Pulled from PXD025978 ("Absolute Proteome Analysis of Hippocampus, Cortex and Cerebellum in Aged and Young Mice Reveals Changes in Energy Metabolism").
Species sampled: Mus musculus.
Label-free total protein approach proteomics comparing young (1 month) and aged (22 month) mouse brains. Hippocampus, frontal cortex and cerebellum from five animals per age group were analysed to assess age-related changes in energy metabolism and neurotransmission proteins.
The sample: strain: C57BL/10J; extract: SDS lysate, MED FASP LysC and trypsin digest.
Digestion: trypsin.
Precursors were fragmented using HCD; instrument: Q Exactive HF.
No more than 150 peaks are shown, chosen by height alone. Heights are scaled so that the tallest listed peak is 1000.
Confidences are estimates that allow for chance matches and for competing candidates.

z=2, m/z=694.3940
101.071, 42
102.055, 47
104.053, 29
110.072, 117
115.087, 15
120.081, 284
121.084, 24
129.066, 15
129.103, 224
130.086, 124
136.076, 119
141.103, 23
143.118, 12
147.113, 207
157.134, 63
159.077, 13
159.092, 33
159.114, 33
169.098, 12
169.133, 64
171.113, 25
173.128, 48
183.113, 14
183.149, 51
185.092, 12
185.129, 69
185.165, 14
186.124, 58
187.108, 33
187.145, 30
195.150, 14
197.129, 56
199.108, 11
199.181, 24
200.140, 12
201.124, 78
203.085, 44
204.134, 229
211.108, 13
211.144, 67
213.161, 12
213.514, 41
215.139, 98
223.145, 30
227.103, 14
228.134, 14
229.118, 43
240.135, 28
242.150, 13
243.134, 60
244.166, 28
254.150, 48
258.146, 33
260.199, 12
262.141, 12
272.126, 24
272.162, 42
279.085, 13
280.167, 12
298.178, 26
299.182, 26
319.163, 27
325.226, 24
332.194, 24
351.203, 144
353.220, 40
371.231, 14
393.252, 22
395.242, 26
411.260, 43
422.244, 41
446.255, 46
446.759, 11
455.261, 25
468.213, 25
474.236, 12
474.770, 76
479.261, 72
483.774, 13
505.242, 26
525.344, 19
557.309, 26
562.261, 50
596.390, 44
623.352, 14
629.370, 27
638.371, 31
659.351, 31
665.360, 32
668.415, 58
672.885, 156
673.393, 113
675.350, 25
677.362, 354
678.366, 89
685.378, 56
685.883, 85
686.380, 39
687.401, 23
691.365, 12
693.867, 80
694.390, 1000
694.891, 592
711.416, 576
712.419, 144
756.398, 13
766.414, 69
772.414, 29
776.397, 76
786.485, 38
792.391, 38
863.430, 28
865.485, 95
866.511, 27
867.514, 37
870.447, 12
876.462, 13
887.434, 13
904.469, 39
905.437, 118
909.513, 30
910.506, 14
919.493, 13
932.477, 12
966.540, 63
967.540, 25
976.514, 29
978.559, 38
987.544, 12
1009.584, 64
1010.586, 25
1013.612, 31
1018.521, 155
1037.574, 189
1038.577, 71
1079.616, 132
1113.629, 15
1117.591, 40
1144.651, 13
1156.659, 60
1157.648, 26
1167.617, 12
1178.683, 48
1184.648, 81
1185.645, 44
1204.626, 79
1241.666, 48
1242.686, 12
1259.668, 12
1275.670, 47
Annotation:
| m/z | ion |
|---|---|
| 147.113 | y1 +K |
| 204.134 | y2 +G |
| 351.203 | y3 +F |
| 422.244 | y4 +A |
| 479.261 | y5 +G |
| 677.362 | y7 +PT |
| 792.391 | y8 +D |
| 863.430 | y9 +A |
| 976.514 | y10 +L |
| 623.352 | y12 2+ +RL |
| 525.344 | b4 |
| 596.390 | b5 +A |
| 711.416 | b6 +D |
| 909.513 | b8 +PT |
| 455.261 | b8 2+ |
| 966.540 | b9 +G |
| 483.774 | b9 2+ |
| 1037.574 | b10 +A |
| 1184.648 | b11 +F |
| 1241.666 | b12 +G |
| 129.103 | y1-H2O |
| 130.086 | y1-NH3 |
| 186.124 | y2-H2O |
| 187.108 | y2-NH3 |
| 659.351 | y7-H2O |
| 395.242 | b3-NH3 |
| 446.255 | b8-H2O 2+ |
| 474.770 | b9-H2O 2+ |
| 1167.617 | b11-NH3 |
| 115.087 | a1 |
| 1009.584 | a10 |
| 685.378 | p-H2O 2+ |
| 685.883 | p-NH3 2+ |
| 694.390 | p 2+ |
| 101.071 | int. GA-CO |
| 129.066 | int. GA |
| 157.134 | int. LA-CO |
| 159.077 | int. TG |
| 171.113 | int. PT-CO |
| 185.129 | int. LA |
| 199.108 | int. PT |
| 474.236 | int. PTGAF |
| 120.081 | Imm-F |
| 121.084 | Imm-F M+1 |
| 446.759 | b8-H2O 2+ M+1 |
| 678.366 | y7 M+1 |
| 686.380 | p-NH3 2+ M+1 |
| 694.891 | p 2+ M+1 |
| 712.419 | b6 M+1 |
| 967.540 | b9 M+1 |
| 1010.586 | a10 M+1 |
| 1038.577 | b10 M+1 |
| 1185.645 | b11 M+1 |
Proposed sequence: (+43.01)-VRLLADPTGAFGK (leaning)
Measured neutral mass: 1386.773 Da